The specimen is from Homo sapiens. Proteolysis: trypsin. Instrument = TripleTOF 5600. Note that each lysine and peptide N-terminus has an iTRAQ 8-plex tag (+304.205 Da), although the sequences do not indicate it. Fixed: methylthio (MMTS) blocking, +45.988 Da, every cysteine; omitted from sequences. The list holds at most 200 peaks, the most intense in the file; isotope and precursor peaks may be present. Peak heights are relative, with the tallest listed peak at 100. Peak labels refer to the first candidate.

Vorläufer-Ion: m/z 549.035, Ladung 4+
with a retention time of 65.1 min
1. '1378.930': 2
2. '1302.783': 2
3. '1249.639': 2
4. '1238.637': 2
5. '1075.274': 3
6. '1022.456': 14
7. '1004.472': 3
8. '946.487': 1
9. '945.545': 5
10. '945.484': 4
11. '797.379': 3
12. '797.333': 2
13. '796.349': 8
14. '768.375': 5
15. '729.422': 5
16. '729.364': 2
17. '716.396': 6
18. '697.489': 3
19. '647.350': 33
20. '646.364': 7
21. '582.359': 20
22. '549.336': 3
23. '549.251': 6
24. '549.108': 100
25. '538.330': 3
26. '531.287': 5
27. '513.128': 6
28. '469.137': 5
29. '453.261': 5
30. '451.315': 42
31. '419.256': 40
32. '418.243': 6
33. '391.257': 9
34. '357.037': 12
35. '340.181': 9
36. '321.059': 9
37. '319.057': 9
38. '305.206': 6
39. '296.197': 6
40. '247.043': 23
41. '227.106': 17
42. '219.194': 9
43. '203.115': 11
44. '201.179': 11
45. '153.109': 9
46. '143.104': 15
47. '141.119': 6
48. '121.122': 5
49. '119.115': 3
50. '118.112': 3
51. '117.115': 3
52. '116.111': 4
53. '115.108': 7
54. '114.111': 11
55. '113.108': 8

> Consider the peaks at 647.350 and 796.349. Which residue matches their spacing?
The gap is 148.999, which matches cysteine (C) with methylthio (MMTS) blocking, residue mass 148.997.

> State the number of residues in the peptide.
13 residues in total.

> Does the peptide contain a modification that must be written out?
None to report.

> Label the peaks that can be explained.
- y1, 451.32
- y2, 582.36
- y3, 729.42
- y5, 945.48
- b1, 419.26
- b3, 647.35
- b4, 796.35
- b6, 1022.46
- a1, 391.26
- internal PEL, 340.18
- tag reporter, 113.11
- tag reporter, 114.11
- tag reporter, 115.11
- tag reporter, 116.11
- tag reporter, 117.12
- tag reporter, 118.11
- tag reporter, 119.12
- tag reporter, 121.12
- y5 13C, 946.49

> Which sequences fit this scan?
NLDCPELISEFMK
Assignment confidence: near certain

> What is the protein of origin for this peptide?
Chromobox protein homolog 5 (CBX5, P45973), residues 56 to 68.

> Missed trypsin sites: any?
Zero.

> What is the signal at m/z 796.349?
mz=796.349; ion=b4; description=the first 4 residues (NLDC), charge 1+